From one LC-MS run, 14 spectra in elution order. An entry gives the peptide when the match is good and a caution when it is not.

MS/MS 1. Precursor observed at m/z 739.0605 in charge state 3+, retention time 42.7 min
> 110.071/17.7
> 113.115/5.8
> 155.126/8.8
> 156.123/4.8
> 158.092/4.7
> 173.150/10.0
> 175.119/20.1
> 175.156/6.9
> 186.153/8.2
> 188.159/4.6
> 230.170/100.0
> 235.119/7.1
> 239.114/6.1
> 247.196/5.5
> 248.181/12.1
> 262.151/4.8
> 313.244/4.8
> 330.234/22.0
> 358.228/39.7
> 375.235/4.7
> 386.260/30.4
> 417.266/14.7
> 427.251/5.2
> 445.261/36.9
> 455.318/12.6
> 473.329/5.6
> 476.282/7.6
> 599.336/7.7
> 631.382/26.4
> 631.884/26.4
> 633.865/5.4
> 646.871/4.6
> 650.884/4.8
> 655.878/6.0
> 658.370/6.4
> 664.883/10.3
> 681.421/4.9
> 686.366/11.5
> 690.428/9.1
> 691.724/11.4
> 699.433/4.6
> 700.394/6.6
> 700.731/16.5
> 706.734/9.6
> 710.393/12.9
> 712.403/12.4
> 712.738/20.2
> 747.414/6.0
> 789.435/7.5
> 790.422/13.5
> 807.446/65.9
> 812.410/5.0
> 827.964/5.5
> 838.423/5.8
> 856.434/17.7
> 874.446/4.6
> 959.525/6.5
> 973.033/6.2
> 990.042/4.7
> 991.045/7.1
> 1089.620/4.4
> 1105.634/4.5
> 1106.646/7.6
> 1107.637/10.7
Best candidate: [TMT6plex]-QSPGSTS[Phospho]PK[TMT6plex]PPHTLSR
Conf.: leaning, 75%
Runners-up: [TMT6plex]-QSPGST[Phospho]SPK[TMT6plex]PPHTLSR (doubtful, 20%)
Too few site-determining ions to place the modification firmly.
Assignments, taking the likeliest candidate:
ion	m/z
whole tag	230.17
y7	807.45
b1	358.23
b2	445.26
y9²⁺	631.38
y9²⁺+i	631.88
a1	330.23
y1	175.12
immonium H	110.07
b7-H3PO4	856.43
a2	417.27
y7-NH3	790.42
y6	710.39
internal PK[TMT6plex]	455.32
b5	686.37
b4	599.34
y4	476.28
y7-H2O	789.44
internal PH	235.12
a5	658.37
internal HT	239.11
b9-H3PO4²⁺	655.88
b2-H2O	427.25
y2	262.15
y1-NH3	158.09
y3	375.24

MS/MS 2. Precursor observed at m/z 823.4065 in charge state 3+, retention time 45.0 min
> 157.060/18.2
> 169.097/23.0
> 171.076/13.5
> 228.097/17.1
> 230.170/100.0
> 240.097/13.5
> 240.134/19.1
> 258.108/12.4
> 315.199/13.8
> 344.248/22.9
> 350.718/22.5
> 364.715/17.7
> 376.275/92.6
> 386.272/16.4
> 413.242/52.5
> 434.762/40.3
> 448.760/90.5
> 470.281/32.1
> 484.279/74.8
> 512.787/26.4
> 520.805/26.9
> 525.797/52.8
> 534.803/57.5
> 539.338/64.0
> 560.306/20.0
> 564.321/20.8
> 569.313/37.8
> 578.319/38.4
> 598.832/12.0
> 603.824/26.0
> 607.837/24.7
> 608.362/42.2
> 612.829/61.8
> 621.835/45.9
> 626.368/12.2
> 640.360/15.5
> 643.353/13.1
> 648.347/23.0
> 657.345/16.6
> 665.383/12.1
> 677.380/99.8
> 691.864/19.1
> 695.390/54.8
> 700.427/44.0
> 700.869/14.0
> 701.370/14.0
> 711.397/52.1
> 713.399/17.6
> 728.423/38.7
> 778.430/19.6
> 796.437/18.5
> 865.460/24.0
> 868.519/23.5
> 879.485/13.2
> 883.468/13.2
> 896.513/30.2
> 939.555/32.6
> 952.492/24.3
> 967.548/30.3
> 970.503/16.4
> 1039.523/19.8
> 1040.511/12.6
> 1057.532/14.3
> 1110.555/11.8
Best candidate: [TMT6plex]-RSPSAPAATSSASSST[Phospho]SSYK[TMT6plex]
Conf.: doubtful, 35%
Runners-up: [TMT6plex]-RSPSAPAATSSASSSTS[Phospho]SYK[TMT6plex] (doubtful, 30%); [TMT6plex]-RSPSAPAATSSASSSTSS[Phospho]YK[TMT6plex] (doubtful, 25%); [TMT6plex]-RSPSAPAATSSASSS[Phospho]TSSYK[TMT6plex] (doubtful, 5%)
Too few site-determining ions to place the modification firmly.
Assignments, taking the likeliest candidate:
ion	m/z
whole tag	230.17
y1	376.28
b7²⁺	448.76
b8²⁺	484.28
y2	539.34
b11-H2O²⁺	612.83
b9²⁺	534.80
y4-H2O	695.39
b9-H2O²⁺	525.80
b6²⁺	413.24
b5-NH3	711.40
b11²⁺	621.84
a5	700.43
y3-H2O	608.36
b5	728.42
b10²⁺	578.32
b10-H2O²⁺	569.31
a8	939.56
b8	967.55
b7	896.51
a7	868.52
internal AP	169.10
b12-H2O²⁺	648.35
internal APA	240.13
b13-H2O²⁺	691.86
y5-H3PO4	796.44
b5²⁺	364.72
y4	713.40
y7-H3PO4	970.50
b1	386.27
b4-NH3	640.36
y8-H3PO4	1057.53
b13²⁺+i	701.37
b13²⁺	700.87
y6-H3PO4	883.47
b7-NH3	879.49
y3	626.37

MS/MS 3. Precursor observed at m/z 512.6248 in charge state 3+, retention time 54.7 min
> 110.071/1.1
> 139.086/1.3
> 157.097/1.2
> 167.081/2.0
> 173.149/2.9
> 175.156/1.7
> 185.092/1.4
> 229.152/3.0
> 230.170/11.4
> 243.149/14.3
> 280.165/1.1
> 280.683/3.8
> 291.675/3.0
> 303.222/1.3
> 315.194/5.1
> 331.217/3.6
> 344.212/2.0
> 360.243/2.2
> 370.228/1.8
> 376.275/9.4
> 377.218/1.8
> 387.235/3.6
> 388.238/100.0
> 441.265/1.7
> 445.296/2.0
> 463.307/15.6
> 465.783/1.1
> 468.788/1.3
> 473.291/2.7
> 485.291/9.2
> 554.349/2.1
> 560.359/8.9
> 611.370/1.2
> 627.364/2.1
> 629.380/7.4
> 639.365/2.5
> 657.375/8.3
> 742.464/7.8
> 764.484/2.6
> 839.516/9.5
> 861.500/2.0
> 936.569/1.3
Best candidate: [TMT6plex]-TGPPPREGPSRR
Conf.: fairly confident, 90%
Share of listed intensity explained: 50%
Stretches of unproven order: P4-R12
Assignments:
ion	m/z
b2	388.24
whole tag	230.17
b3	485.29
b1	331.22
a2	360.24
internal PS-H2O	167.08
b2-H2O	370.23
internal PS	185.09
a1	303.22
internal PS-CO	157.10

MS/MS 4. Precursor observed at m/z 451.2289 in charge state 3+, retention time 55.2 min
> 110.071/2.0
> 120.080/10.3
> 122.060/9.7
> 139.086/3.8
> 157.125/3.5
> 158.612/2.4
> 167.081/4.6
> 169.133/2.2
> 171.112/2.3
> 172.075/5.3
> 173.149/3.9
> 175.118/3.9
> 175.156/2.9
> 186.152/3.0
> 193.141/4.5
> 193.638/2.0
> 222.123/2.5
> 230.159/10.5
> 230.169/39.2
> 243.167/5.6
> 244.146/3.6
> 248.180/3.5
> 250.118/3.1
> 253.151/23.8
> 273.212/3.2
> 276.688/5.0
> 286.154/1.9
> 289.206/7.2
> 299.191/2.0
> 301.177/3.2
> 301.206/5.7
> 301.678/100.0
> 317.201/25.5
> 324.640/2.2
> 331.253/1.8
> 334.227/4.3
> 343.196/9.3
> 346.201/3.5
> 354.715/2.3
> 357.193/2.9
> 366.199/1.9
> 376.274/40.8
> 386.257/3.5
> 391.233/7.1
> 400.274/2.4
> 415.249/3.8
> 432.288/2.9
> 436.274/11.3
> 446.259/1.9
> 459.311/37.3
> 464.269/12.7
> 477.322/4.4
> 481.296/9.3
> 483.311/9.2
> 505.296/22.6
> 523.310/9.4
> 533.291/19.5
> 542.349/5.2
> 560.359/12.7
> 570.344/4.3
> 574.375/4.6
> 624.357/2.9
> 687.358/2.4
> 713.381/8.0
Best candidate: [TMT6plex]-SFS[Phospho]PTM[Oxidation]K[TMT6plex]
Conf.: fairly confident, 95%
Share of listed intensity explained: 44%
Stretches of unproven order: S3-P4
Assignments:
ion	m/z
y1	376.27
whole tag	230.17
y2-CH4SO	459.31
b1	317.20
y2-H2O	505.30
b3-H3PO4	533.29
b2	464.27
y3-CH4SO	560.36
a2	436.27
immonium F	120.08
y2	523.31
a1	289.21
y3	624.36
b2-H2O	446.26

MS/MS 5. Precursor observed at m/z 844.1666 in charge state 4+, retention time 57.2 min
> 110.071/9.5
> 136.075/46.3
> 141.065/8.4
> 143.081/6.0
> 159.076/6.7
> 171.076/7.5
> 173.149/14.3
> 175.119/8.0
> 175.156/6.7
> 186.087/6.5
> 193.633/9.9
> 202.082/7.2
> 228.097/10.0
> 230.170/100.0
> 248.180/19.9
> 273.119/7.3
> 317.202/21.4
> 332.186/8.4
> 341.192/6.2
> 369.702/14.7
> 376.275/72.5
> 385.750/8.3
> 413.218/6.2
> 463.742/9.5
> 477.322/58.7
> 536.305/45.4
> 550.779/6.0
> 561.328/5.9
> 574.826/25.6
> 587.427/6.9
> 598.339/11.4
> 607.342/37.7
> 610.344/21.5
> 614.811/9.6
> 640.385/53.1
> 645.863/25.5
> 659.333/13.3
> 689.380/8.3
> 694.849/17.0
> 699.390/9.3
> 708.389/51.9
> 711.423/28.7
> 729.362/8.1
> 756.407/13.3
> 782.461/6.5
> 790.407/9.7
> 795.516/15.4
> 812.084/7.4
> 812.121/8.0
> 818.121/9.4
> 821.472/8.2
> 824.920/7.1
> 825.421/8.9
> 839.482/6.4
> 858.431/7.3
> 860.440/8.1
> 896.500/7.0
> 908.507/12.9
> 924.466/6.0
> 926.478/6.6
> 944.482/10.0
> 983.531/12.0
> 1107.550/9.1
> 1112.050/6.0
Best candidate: [TMT6plex]-SPPSTGS[Phospho]TYGSSQK[TMT6plex]EESAASGGAAYTK[TMT6plex]
Conf.: doubtful, 25%
Runners-up: [TMT6plex]-SPPSTGSTYGS[Phospho]SQK[TMT6plex]EESAASGGAAYTK[TMT6plex] (doubtful, 20%); [TMT6plex]-SPPSTGSTYGSSQK[TMT6plex]EES[Phospho]AASGGAAYTK[TMT6plex] (doubtful, 20%); [TMT6plex]-SPPSTGSTYGSS[Phospho]QK[TMT6plex]EESAASGGAAYTK[TMT6plex] (doubtful, 20%)
Too few site-determining ions to place the modification firmly.
Assignments, taking the likeliest candidate:
ion	m/z
whole tag	230.17
y1	376.28
y2	477.32
y3	640.39
immonium Y	136.08
y4	711.42
b1	317.20
b6	756.41
y8	983.53
b4	598.34
b5	699.39
b7-H3PO4	825.42
y6-H2O	821.47
internal ASGG	273.12
internal SGG	202.08
y7	896.50
b8-H3PO4	926.48
internal GGA	186.09
y5	782.46
y6	839.48

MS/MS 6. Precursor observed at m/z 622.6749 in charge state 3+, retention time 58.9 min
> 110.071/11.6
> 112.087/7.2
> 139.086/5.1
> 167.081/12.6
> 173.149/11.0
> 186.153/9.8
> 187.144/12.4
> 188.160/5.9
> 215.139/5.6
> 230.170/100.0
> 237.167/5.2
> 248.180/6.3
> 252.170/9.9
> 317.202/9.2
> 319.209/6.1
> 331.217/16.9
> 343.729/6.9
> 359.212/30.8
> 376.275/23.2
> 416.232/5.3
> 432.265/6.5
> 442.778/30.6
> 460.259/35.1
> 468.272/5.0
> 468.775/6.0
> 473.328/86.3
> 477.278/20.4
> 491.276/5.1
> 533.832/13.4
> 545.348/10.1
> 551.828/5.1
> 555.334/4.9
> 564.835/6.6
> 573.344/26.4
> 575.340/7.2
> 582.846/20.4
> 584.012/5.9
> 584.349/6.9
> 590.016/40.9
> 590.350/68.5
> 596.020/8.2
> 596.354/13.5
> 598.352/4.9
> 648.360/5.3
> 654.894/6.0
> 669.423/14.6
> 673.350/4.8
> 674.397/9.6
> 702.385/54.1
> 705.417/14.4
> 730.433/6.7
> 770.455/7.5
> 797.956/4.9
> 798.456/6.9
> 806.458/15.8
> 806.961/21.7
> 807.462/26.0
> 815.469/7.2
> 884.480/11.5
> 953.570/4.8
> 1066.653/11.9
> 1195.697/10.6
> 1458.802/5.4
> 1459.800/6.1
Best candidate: [TMT6plex]-ETIELS[Phospho]PTGRPK[TMT6plex]
Conf.: confident, 99%
Share of listed intensity explained: 67%
Stretches of unproven order: P7-T8, G9-R10
Assignments:
ion	m/z
whole tag	230.17
y2	473.33
precursor-H3PO4³⁺+i	590.35
b4	702.39
precursor-H3PO4³⁺	590.02
b2	460.26
b1	359.21
y6²⁺	442.78
b3	573.34
y1	376.28
a1	331.22
y4-NH3	669.42
y11-H3PO4²⁺	705.42
y8-H3PO4²⁺	533.83
internal TI-CO	187.14
y8-H3PO4	1066.65
y9-H3PO4	1195.70
a3	545.35
immonium R-NH3	112.09
b5	815.47
y4²⁺	343.73
a2	432.27
y10-H3PO4²⁺	654.89
internal TI	215.14
b10-H3PO4²⁺	648.36
y2²⁺	237.17
b3-H2O	555.33
y9-H3PO4²⁺	598.35
y7-H3PO4	953.57

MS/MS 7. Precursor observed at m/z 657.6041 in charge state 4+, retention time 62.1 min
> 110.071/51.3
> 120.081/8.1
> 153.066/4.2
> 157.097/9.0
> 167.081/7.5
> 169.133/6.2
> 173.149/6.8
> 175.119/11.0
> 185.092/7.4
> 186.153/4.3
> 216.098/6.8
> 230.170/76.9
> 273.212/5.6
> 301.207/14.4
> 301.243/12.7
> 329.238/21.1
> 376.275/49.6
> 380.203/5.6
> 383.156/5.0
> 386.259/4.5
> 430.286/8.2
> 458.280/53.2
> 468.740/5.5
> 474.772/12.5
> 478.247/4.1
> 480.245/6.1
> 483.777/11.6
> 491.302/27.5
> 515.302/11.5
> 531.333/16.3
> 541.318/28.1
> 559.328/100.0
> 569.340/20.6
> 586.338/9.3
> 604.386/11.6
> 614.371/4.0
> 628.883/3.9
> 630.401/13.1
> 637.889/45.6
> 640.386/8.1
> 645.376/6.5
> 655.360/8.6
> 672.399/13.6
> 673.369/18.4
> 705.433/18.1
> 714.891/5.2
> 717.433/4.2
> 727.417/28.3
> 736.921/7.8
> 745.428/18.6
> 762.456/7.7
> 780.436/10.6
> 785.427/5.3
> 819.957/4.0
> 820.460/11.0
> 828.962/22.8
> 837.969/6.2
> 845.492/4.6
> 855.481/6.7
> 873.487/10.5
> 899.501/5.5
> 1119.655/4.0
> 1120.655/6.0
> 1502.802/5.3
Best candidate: [TMT6plex]-VETVSQPSES[Phospho]PK[TMT6plex]DTIDK[TMT6plex]
Conf.: fairly confident, 90%
Share of listed intensity explained: 68%
Stretches of unproven order: V4-S5, P7-S10, P11-K12
Assignments:
ion	m/z
b3	559.33
whole tag	230.17
b2	458.28
y1	376.28
y7²⁺	637.89
b5-H2O	727.42
b3-H2O	541.32
y2	491.30
y11-H3PO4²⁺	828.96
b1	329.24
b5	745.43
y4	705.43
a3	531.33
y8-H3PO4²⁺	672.40
a1	301.24
y3	604.39
y5	820.46
y10-H3PO4²⁺	780.44
b6	873.49
internal PS-CO	157.10
a2	430.29
b4-H2O	640.39
y9-H3PO4²⁺	736.92
internal PS-H2O	167.08
internal PS	185.09
internal SQ	216.10
b6-H2O	855.48
internal PK[TMT6plex]DTID	899.50
a6	845.49
a5	717.43
y7-H2O²⁺	628.88

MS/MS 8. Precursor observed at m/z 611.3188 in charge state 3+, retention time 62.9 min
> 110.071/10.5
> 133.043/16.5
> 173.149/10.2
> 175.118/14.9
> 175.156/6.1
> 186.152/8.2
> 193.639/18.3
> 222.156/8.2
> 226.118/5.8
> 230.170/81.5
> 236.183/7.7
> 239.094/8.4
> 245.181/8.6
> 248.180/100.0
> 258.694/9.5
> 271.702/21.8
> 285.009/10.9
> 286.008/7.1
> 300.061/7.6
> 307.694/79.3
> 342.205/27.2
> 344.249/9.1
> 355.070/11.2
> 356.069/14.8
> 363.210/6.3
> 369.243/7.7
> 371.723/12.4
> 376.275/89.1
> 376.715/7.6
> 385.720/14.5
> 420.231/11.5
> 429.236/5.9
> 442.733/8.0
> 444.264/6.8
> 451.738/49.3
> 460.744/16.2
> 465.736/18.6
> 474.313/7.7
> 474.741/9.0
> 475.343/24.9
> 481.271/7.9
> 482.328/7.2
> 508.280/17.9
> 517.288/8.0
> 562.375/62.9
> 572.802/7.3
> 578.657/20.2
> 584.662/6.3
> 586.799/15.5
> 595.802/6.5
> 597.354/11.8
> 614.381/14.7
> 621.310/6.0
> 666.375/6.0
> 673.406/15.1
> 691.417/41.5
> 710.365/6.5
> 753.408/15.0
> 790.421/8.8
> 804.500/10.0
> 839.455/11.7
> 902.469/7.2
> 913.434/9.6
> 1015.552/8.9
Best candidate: [TMT6plex]-RLDS[Phospho]SC[Carbamidomethyl]LESVK[TMT6plex]
Conf.: fairly confident, 90%
Runners-up: [TMT6plex]-RLDSS[Phospho]C[Carbamidomethyl]LESVK[TMT6plex] (doubtful, 5%)
Too few site-determining ions to place the modification firmly.
Share of listed intensity explained: 51%
Stretches of unproven order: L2-D3, S4-C6
Assignments, taking the likeliest candidate:
ion	m/z
y1	376.28
whole tag	230.17
b3²⁺	307.69
y3	562.38
y4	691.42
b4-H3PO4²⁺	342.21
y2	475.34
precursor-H3PO4³⁺	578.66
b6-H3PO4²⁺	465.74
b1²⁺	193.64
immonium C(cam)	133.04
b8-H3PO4²⁺	586.80
y4-H2O	673.41
b3	614.38
b5-H3PO4²⁺	385.72
b3-NH3	597.35
y5	804.50
b2-NH3	482.33
internal LESV	429.24

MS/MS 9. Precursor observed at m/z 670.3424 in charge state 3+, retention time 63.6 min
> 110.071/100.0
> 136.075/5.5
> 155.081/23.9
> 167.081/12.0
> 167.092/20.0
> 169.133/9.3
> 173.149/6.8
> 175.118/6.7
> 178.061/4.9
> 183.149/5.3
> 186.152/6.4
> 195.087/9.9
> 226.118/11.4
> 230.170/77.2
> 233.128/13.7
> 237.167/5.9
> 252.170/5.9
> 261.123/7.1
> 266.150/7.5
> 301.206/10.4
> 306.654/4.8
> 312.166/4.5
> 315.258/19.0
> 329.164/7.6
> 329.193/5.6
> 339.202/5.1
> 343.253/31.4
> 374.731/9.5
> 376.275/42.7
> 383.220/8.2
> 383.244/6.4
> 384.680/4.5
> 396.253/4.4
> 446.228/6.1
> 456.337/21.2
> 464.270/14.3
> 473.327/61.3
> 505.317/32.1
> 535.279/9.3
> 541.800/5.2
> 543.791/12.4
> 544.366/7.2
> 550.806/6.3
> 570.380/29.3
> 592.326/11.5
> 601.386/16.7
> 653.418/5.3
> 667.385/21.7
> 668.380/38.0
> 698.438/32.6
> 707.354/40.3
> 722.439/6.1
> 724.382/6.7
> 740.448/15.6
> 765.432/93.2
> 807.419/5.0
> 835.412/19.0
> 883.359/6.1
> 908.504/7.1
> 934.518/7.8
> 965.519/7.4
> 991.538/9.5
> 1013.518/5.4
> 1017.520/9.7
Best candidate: [TMT6plex]-ILNTS[Phospho]PDGHPYEK[TMT6plex]
Conf.: tentative, 60%
Runners-up: [TMT6plex]-ILNT[Phospho]SPDGHPYEK[TMT6plex] (tentative, 40%)
Too few site-determining ions to place the modification firmly.
Assignments, taking the likeliest candidate:
ion	m/z
immonium H	110.07
y4	765.43
whole tag	230.17
y1	376.28
y3	668.38
y2	505.32
b1	343.25
b3	570.38
b2	456.34
internal GH-CO	167.09
a1	315.26
b5-H3PO4	740.45
internal PY-CO	233.13
internal GH	195.09
y4²⁺	383.22
internal PY	261.12
immonium Y	136.08
b4-H2O	653.42

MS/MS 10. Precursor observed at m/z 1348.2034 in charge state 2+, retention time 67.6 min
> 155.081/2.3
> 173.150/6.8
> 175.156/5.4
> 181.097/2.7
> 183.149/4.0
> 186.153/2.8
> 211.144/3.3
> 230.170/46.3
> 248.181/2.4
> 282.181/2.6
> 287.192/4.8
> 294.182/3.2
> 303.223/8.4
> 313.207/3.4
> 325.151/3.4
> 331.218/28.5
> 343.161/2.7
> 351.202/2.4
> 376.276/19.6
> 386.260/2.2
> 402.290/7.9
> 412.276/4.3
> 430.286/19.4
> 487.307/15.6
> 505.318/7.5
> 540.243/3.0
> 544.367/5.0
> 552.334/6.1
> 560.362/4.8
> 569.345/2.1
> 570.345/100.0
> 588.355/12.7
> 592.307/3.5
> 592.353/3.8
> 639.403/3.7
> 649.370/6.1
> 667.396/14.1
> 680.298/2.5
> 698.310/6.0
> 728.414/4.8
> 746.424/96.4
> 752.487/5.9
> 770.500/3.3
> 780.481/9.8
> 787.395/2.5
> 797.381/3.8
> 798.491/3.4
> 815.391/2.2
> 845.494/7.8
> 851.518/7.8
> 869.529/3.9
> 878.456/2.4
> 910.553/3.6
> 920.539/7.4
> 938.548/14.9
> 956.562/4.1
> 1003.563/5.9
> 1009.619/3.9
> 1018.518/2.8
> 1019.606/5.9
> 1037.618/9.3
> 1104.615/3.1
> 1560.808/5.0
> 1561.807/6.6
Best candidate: [TMT6plex]-TVGTPIAS[Phospho]VPGSTNTGTVPGSEK[TMT6plex]
Conf.: fairly confident, 85%
Runners-up: [TMT6plex]-TVGT[Phospho]PIASVPGSTNTGTVPGSEK[TMT6plex] (doubtful, 5%)
Too few site-determining ions to place the modification firmly.
Share of listed intensity explained: 81%
Stretches of unproven order: P5-I6, S8-V9, P10-N14, G16-T17
Assignments, taking the likeliest candidate:
ion	m/z
b4-H2O	570.35
y5	746.42
whole tag	230.17
b1	331.22
y1	376.28
b2	430.29
b3	487.31
b8-H3PO4	938.55
b5-H2O	667.40
b4	588.36
b6-H2O	780.48
b9-H3PO4	1037.62
a1	303.22
a2	402.29
y6	845.49
b7-H2O	851.52
y2	505.32
y14+i	1561.81
y4	649.37
y8	1003.56
y14	1560.81
a4	560.36
y5-H2O	728.41
b2-H2O	412.28
internal PI-CO	183.15
b7	869.53
y3	592.35
b6	798.49
a6	770.50
internal PI	211.14
y9	1104.62
b8-H2O	1018.52
internal PGST	343.16
internal PIA	282.18
internal PG	155.08

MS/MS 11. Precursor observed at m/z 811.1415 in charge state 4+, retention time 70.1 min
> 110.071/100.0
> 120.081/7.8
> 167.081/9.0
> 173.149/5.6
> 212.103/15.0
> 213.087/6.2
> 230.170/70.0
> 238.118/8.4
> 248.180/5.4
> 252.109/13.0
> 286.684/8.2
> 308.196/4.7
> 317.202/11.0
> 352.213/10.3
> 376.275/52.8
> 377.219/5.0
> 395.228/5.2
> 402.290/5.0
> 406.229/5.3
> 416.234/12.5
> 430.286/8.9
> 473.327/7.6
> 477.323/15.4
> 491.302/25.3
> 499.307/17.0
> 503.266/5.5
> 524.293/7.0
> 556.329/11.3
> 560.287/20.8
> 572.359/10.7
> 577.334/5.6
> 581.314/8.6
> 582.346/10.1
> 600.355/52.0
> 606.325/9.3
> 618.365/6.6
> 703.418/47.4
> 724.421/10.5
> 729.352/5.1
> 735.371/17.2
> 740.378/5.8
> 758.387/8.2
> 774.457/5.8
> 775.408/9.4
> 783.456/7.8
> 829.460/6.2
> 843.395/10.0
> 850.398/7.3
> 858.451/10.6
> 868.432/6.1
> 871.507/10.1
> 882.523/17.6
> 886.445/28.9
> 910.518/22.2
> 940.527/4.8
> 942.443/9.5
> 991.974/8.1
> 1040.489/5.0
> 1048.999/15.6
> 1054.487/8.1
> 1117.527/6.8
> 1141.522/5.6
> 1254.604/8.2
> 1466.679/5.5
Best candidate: [TMT6plex]-SLS[Phospho]TPNVHNVSSSRPDLSGFDEDDK[TMT6plex]
Conf.: leaning, 70%
Runners-up: [TMT6plex]-SLST[Phospho]PNVHNVSSSRPDLSGFDEDDK[TMT6plex] (doubtful, 30%)
Too few site-determining ions to place the modification firmly.
Assignments, taking the likeliest candidate:
ion	m/z
immonium H	110.07
whole tag	230.17
y1	376.28
b4-H3PO4	600.36
y2	491.30
b7-H3PO4	910.52
y4	735.37
b3-H3PO4	499.31
y17²⁺	1049.00
internal PN	212.10
internal HN	252.11
b1	317.20
y15²⁺	942.44
y3	606.33
b2	430.29
b9-H3PO4²⁺	581.31
y9	1254.60
y7	1054.49
y16²⁺	991.97
immonium F	120.08
y5	850.40
b8-H3PO4²⁺	524.29
y18²⁺	1117.53
internal PD	213.09
y8	1141.52
y11	1466.68
y17-NH3²⁺	1040.49
a2	402.29

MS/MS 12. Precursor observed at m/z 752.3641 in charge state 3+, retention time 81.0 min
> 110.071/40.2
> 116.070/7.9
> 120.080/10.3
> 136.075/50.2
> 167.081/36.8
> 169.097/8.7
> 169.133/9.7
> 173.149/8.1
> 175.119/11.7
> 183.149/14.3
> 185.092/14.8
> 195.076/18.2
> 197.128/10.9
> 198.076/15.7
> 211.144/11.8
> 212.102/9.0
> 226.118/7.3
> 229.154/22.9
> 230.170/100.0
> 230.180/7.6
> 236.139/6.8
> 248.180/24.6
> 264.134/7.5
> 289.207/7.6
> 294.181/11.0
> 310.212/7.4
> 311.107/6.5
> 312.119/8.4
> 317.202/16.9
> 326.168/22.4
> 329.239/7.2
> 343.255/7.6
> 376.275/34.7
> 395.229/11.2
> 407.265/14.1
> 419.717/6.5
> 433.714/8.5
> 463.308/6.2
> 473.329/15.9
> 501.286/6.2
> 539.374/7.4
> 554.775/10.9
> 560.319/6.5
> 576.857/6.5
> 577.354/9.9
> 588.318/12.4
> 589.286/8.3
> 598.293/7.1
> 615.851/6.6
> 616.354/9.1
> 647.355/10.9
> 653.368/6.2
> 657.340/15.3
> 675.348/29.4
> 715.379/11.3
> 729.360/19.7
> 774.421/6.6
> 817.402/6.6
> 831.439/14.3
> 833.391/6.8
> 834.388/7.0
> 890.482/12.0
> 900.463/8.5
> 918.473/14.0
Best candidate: [TMT6plex]-SPSSSVGSPPVLYM[Oxidation]QPS[Phospho]PL
Conf.: fairly confident, 95%
Share of listed intensity explained: 44%
Stretches of unproven order: P2-S3, P9-S17, P18-L19
Assignments:
ion	m/z
whole tag	230.17
immonium Y	136.08
b5	675.35
y2	229.15
b1	317.20
b5-H2O	657.34
b7	831.44
internal PPVL	407.27
b8	918.47
b4	588.32
a8	890.48
y2-H2O	211.14
y4-H3PO4	395.23
internal PPV	294.18
a5	647.36
b8-H2O	900.46
a1	289.21
internal PVL	310.21
y7-H3PO4+i	834.39
y7-H3PO4	833.39
b6	774.42
a4	560.32
b3	501.29

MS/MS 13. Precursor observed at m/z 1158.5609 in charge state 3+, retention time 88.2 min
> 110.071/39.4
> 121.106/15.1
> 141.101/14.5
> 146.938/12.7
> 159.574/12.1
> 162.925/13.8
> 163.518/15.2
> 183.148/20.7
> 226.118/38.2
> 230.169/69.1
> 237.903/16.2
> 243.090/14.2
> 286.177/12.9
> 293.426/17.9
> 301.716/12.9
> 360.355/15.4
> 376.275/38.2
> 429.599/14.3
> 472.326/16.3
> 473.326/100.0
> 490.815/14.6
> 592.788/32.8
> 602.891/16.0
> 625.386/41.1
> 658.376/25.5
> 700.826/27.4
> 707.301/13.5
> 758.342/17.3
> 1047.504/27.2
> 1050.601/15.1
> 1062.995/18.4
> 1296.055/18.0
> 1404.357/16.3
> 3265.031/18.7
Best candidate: [TMT6plex]-WLETC[Carbamidomethyl]QHESDEQPLDPIPQISST[Phospho]PK[TMT6plex]
Conf.: tentative, 45%
Runners-up: [TMT6plex]-WLETC[Carbamidomethyl]QHESDEQPLDPIPQIS[Phospho]STPK[TMT6plex] (doubtful, 25%); [TMT6plex]-WLETC[Carbamidomethyl]QHESDEQPLDPIPQISS[Phospho]TPK[TMT6plex] (doubtful, 20%)
Too few site-determining ions to place the modification firmly.
Assignments, taking the likeliest candidate:
ion	m/z
y2	473.33
whole tag	230.17
immonium H	110.07
y1	376.28
b7²⁺	592.79
b9²⁺	700.83
b6	1047.50
b3	658.38
b10²⁺	758.34

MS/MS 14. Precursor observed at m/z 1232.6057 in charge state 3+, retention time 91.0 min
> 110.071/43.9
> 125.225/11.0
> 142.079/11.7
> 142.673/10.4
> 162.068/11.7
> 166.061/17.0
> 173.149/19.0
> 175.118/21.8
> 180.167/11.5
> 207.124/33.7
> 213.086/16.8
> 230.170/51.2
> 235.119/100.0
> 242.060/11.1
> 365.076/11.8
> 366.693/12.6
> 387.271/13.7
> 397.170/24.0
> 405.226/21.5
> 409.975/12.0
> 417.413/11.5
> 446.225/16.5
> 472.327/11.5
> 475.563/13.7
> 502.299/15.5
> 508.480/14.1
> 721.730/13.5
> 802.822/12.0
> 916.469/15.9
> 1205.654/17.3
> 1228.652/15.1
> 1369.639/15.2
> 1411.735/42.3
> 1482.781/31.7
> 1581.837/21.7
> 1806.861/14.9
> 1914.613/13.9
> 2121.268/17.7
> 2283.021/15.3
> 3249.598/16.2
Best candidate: [TMT6plex]-S[Phospho]M[Oxidation]VWPGDGLVPDTAEPHVAPSPTLPSTEDVIR
Conf.: fairly confident, 90%
Share of listed intensity explained: 41%
Stretches of unproven order: M2-H17, P20-L24, P25-S26, T27-E28, V30-I31
Assignments:
ion	m/z
whole tag	230.17
immonium H	110.07
y13	1411.74
y14	1482.78
b1	397.17
y1	175.12
y15	1581.84
internal PHVA	405.23
b2-H3PO4	446.23
y8	916.47
y4	502.30
y3	387.27
y6²⁺	366.69

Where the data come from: Organism(s): Homo sapiens. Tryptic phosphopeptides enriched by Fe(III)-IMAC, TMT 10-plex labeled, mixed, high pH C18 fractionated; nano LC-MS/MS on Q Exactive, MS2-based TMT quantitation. Sample details: material: biliary tract cancer cells; strain: KKU-100; time: 15 min; extract: Fe(III)-IMAC phosphopeptide enrichment. The sample was digested using trypsin. Mass spectrometer used: Q Exactive.